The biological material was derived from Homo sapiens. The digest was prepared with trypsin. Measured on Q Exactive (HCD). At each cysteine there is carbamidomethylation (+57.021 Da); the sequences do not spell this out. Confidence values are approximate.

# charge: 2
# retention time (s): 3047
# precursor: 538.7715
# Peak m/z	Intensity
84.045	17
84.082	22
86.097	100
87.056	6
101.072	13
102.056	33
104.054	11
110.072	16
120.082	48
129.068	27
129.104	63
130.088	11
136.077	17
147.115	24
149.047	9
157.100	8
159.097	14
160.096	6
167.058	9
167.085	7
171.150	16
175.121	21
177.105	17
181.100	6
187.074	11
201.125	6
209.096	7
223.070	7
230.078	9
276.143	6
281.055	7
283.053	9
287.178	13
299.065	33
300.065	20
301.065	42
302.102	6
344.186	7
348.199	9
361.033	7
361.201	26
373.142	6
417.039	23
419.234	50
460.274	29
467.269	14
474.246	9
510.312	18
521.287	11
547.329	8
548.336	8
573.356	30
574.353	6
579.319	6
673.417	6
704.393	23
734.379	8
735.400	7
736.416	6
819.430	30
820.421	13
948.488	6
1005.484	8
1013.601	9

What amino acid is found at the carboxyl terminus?
Arginine, i.e. R.

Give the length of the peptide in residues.
9 residues long.

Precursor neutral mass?
1075.528 Da, i.e. (m/z − 1.00728) × 2.

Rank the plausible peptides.
AGEDMLVWR (99%)

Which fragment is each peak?
84.05 imm(E-H2O)
86.10 imm(L/I)
101.07 a2
102.06 imm(E)
104.05 imm(M)
129.07 b2
175.12 y1
287.18 y4 2+
302.10 internal GED
344.19 y5-NH3 2+
361.20 y2
373.14 b4
460.27 y3
573.36 y4
704.39 y5
819.43 y6
948.49 y7
1005.48 y8

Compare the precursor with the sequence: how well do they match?
+15.2 ppm, based on a calculated m/z of 538.7633.

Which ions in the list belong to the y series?
y1, y2, y3, y4, y5, y6, y7 and y8.

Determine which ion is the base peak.
m/z 86.097 is labelled imm(L/I), which refers to the immonium ion of leucine or isoleucine.

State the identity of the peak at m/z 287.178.
At m/z 287.178: y4 2+, corresponding to the last 4 residues (LVWR), charge 2+.